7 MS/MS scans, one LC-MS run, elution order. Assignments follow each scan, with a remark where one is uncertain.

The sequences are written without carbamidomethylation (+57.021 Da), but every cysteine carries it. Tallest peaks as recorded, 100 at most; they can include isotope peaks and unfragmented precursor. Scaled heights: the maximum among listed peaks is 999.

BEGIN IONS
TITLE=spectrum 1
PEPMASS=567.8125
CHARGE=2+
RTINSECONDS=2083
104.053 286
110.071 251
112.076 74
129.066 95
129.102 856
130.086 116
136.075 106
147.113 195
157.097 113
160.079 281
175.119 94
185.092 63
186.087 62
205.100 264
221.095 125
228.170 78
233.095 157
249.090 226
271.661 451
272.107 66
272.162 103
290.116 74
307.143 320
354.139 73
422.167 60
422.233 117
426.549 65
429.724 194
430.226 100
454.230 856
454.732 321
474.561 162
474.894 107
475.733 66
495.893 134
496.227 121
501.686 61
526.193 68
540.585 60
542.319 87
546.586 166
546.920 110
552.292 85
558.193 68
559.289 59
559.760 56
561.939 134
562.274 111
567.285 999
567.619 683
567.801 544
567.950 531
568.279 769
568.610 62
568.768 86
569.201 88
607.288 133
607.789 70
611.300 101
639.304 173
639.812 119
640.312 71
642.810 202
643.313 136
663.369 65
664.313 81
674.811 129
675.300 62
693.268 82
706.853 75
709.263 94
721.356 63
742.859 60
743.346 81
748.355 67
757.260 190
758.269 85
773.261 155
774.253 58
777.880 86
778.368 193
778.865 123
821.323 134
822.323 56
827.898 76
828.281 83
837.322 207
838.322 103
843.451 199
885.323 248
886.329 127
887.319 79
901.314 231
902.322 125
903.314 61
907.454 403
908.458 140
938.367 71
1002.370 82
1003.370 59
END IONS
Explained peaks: Imm-M 104.053, y1-18 129.102, y1-17 130.086, y1 147.113, b2 228.170, y9-64^2 422.233, y9^2 454.230, y9^2+i 454.732, y7 663.369, y9-64 843.451, y9 907.454, y9+i 908.458
First choice: KVPM[+15.9949]VSATASK
P(correct): 90%
Formula: C48H87N13O16S
Intensity explained: 22%
Cleavages seen: 3 of 10
Probable co-eluting peptide: MTGAGM[+15.9949]M[+15.9949]DCK, charge 2, m/z 567.21; its peaks: b2 233.095, b3 290.116, y2 307.143, y3 422.167, y4 569.201, y6 773.261, y8 901.314, y9 1002.370

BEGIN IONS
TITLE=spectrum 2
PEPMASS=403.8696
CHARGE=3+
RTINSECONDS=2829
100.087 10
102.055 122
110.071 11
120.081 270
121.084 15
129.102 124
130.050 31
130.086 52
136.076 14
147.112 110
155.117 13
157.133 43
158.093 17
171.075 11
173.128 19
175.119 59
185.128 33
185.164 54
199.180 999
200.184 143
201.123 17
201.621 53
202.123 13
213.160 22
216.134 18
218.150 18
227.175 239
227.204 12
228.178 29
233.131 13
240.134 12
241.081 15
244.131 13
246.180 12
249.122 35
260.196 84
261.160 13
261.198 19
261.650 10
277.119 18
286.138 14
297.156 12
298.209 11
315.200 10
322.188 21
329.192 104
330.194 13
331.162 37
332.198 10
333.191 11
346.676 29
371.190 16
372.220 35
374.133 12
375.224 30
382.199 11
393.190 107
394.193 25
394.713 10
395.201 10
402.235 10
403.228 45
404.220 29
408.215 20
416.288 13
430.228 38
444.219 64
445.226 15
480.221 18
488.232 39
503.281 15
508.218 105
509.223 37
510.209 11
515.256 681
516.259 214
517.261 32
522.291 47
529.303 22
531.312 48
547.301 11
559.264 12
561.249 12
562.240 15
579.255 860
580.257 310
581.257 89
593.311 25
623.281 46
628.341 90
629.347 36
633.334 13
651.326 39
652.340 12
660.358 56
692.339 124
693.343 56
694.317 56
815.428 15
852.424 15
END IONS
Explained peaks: Imm-E 102.055, Imm-F 120.081, Imm-F+i 121.084, y1-18 129.102, y1-17 130.086, y1 147.112, b2 216.134, y2 260.196, y2+i 261.198, y4^2 261.650, b3 331.162, y3 375.224, a4 402.235, b4 430.228, y4 522.291, b5 559.264, y5 651.326
First choice: SKDVEEFDIK
P(correct): 90%
Formula: C53H84N12O20
Intensity explained: 15%
Cleavages seen: 8 of 9
Probable co-eluting peptide: LIADAM[+15.9949]R, charge 2, m/z 403.21; its peaks: y1 175.119, b2 227.175, b3 298.209, y3 393.190, y4 508.218, y5 579.255, y6 692.339

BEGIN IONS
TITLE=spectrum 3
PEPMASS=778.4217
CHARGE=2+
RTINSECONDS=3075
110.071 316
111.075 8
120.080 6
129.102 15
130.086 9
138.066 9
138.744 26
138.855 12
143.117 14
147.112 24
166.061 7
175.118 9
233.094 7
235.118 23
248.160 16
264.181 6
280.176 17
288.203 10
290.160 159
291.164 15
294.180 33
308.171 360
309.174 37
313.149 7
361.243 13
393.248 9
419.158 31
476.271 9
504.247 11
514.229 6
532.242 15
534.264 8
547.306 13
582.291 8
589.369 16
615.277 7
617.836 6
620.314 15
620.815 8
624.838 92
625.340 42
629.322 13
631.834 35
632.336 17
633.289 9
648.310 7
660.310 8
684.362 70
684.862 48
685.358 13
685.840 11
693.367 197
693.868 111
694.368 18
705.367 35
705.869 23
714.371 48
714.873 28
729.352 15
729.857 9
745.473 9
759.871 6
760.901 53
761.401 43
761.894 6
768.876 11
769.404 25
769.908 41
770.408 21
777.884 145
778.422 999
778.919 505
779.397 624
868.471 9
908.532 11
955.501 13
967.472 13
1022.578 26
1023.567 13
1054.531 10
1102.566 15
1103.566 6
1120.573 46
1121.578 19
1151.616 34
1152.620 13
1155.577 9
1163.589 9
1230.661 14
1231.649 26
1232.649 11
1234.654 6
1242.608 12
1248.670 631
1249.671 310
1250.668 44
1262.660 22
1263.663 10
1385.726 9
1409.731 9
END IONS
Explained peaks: Imm-H 110.071, Imm-H+i 111.075, Imm-F 120.080, y1-18 129.102, y1-17 130.086, a2 143.117, y1 147.112, internal-HP 235.118, a3 280.176, b3-18 290.160, b3-18+i 291.164, y2 294.180, b3 308.171, b3+i 309.174, y3 393.248, b5 534.264, y5 589.369, a6 620.314, y10^2 624.838, y10^2+i 625.340, b11^2 631.834, b11^2+i 632.336, b6 648.310, internal-PENYR 660.310, y11-18^2 684.362, y11-18^2+i 684.862, y11-18^2+2i 685.358, y11^2 693.367, y11^2+i 693.868, y11^2+2i 694.368, b12^2 705.367, b12^2+i 705.869, y6 745.473, parent-17^2 769.908, parent-17^2+i 770.408, parent^2 778.422, parent^2+i 778.919, y7 908.532, b8 967.472, y8 1022.578, y9 1151.616, y9+i 1152.620, b10 1163.589, y10-18 1230.661, y10-17 1231.649, y10-17+i 1232.649, y10 1248.670, y10+i 1249.671, y10+2i 1250.668, b11 1262.660, b11+i 1263.663, y11 1385.726, b12 1409.731
First choice: GIHPENYRPVVFK
P(correct): 99%
Formula: C73H110N20O18
Intensity explained: 76%
Cleavages seen: 10 of 12

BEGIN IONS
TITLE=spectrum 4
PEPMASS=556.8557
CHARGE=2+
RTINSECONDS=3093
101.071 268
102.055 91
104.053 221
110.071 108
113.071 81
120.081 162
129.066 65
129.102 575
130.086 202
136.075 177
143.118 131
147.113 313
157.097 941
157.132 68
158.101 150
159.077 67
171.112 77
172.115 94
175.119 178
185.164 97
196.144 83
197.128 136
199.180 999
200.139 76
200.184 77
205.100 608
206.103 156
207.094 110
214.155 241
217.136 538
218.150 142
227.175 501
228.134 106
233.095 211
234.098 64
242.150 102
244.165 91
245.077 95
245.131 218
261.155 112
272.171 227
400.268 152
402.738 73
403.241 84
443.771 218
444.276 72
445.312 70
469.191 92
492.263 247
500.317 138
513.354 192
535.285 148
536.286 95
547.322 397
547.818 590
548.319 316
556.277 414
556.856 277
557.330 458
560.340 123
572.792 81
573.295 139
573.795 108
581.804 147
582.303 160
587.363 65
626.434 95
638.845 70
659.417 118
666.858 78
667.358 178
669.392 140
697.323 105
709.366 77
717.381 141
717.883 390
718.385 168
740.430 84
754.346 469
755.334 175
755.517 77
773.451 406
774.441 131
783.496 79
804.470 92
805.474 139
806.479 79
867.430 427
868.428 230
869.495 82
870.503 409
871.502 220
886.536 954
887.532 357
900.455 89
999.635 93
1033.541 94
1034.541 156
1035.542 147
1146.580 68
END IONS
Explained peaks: y1-18 129.102, y1-17 130.086, y1 147.113, a2 199.180, y2-18 200.139, a2+i 200.184, y2 218.150, b2 227.175, y8^2 443.771, y8^2+i 444.276, y4 445.312, y9^2 500.317, parent^2 556.856, y5 560.340, y7 773.451, y8 886.536, y8+i 887.532
First choice: IILNVDKVAK
P(correct): 75%
Also possible: ILLNVDKVAK 25%

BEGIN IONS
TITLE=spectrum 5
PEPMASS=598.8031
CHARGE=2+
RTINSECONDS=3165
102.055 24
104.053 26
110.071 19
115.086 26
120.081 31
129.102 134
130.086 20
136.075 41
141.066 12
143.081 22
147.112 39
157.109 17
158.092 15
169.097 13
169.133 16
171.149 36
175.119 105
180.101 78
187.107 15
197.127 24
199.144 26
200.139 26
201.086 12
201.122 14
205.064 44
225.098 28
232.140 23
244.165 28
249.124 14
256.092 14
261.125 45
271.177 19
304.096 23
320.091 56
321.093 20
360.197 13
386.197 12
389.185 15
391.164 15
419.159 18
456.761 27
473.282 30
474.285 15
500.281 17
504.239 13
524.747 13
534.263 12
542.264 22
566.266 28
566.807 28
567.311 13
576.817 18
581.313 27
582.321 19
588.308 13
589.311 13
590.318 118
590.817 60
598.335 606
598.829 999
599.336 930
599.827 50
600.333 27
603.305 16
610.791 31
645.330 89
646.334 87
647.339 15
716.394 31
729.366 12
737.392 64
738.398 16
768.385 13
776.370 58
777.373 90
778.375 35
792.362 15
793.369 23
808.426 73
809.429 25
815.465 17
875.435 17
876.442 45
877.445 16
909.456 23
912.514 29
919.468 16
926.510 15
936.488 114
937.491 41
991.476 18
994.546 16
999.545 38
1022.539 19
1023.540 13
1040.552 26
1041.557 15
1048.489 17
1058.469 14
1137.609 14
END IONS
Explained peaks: Imm-M 104.053, Imm-Y 136.075, y1-18 157.109, y1-17 158.092, y1 175.119, b2-64 197.127, b2 261.125, y7-18^2 360.197, b3 389.185, y10^2 542.264, parent-64^2 566.807, parent-64^2+i 567.311, y7 737.392, y7+i 738.398, y8 808.426, y8+i 809.429, y9-17 919.468, y9 936.488, y9+i 937.491
First choice: IM[+15.9949]QAGGYVSVR
P(correct): 90%
Formula: C51H85N15O16S
Intensity explained: 13%
Cleavages seen: 5 of 10
Probable co-eluting peptide: M[+15.9949]GDVMGDLQGR, charge 2, m/z 597.76; its peaks: b2 205.064, y2 232.140, b3 320.091, b4 419.159, y4 473.282, y5 588.308, y6 645.330, y7 776.370, y8 875.435

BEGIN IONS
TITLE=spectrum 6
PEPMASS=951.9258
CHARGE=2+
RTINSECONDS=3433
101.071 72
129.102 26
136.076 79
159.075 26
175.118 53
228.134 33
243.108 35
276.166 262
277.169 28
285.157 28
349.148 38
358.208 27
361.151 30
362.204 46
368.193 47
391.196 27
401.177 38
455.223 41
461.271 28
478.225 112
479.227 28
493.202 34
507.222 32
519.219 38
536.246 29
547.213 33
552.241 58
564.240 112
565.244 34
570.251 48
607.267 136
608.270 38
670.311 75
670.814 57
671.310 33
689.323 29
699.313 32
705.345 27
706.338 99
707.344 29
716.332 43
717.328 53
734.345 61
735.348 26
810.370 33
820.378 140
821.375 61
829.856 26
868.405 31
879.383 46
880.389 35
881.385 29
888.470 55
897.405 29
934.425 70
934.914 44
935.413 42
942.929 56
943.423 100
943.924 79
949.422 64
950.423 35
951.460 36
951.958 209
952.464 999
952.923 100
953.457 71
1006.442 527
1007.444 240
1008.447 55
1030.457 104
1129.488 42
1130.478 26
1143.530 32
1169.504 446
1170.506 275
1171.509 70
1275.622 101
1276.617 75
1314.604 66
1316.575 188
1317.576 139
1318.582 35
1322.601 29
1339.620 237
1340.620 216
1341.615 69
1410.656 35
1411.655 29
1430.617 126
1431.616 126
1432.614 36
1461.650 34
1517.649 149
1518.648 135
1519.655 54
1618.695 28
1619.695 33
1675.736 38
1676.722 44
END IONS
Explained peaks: a2 101.071, Imm-Y 136.076, internal-GT 159.075, y1 175.118, b3 228.134, y2 276.166, y2+i 277.169, b4 285.157, internal-SNF 349.148, b5-18 368.193, y3 391.196, b6-18 455.223, y4 478.225, y4+i 479.227, b7-17 570.251, y5 607.267, y5+i 608.270, y6 706.338, y6+i 707.344, b8-18 716.332, b8 734.345, b8+i 735.348, y7 820.378, y7+i 821.375, y15-17^2 829.856, b9 897.405, parent-18^2 942.929, parent-18^2+i 943.423, parent-18^2+2i 943.924, y8 949.422, y8+i 950.423, y9 1006.442, y9+i 1007.444, y9+2i 1008.447, y10 1169.504, y10+i 1170.506, y10+2i 1171.509, y11 1316.575, y11+i 1317.576, y11+2i 1318.582, y12 1430.617, y12+i 1431.616, y12+2i 1432.614, y13 1517.649, y13+i 1518.648, y13+2i 1519.655, y14 1618.695, y14+i 1619.695
First choice: AGVGTSNFYGENVESDTR
P(correct): 99%
Formula: C79H119N23O32
Intensity explained: 54%
Cleavages seen: 15 of 17
Probable co-eluting peptide: YSQNAPLNM[+15.9949]YDEVNTK, charge 2, m/z 951.93; its peaks: y3 362.204, y4 461.271, b4 493.202, b5 564.240, y6 705.345, y7 868.405, y9 1129.488, y11 1339.620, y12 1410.656

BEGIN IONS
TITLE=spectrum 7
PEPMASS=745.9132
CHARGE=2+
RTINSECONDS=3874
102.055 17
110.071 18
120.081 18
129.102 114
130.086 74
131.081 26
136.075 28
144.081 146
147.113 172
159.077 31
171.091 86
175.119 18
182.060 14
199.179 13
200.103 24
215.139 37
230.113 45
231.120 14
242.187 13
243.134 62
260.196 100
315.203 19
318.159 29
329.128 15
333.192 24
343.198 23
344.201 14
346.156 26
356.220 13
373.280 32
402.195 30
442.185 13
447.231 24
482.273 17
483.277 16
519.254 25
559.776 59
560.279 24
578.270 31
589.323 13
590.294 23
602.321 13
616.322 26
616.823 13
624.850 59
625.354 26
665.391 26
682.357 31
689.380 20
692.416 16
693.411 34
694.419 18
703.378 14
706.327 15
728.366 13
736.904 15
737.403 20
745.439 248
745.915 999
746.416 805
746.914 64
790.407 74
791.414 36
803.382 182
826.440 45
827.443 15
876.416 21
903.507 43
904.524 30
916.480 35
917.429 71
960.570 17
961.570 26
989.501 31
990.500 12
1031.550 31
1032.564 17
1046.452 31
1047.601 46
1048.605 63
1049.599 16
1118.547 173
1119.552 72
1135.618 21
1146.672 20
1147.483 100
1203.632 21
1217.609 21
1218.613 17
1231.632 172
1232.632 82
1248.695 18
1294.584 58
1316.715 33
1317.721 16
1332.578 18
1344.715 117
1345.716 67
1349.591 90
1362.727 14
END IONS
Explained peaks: Imm-E 102.055, y1-18 129.102, y1-17 130.086, Imm-Y 136.075, y1 147.113, a2 215.139, y2-18 242.187, b2 243.134, y2 260.196, b3 356.220, y3 373.280, b9^2 559.776, b9^2+i 560.279, b10^2 616.322, b10^2+i 616.823, y10^2 624.850, y10^2+i 625.354, y5 665.391, b6-18 693.411, b6-18+i 694.419, parent-18^2 736.904, parent-17^2 737.403, parent^2 745.915, parent^2+i 746.416, parent^2+2i 746.914, b7 826.440, b7+i 827.443, b8 989.501, b8+i 990.500, b9 1118.547, b9+i 1119.552, y9 1135.618, a10 1203.632, b10 1231.632, b10+i 1232.632, y10 1248.695, a11 1316.715, a11+i 1317.721, b11 1344.715, b11+i 1345.716
First choice: LELAQRDYELLK
P(correct): 99%
Formula: C67H111N17O21
Intensity explained: 63%
Cleavages seen: 7 of 11
Probable co-eluting peptide: SANGEQISLAGEWK, charge 2, m/z 745.37; its peaks: b2 159.077, y2 333.192, y4 519.254, y5 590.294, y6 703.378, y7 790.407, y9 1031.550, y11 1217.609

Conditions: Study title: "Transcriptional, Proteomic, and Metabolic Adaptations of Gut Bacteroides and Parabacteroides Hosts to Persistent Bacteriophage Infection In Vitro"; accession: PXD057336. Digested with trypsin. The spectra come from Orbitrap Exploris 480, and fragmentation was by HCD.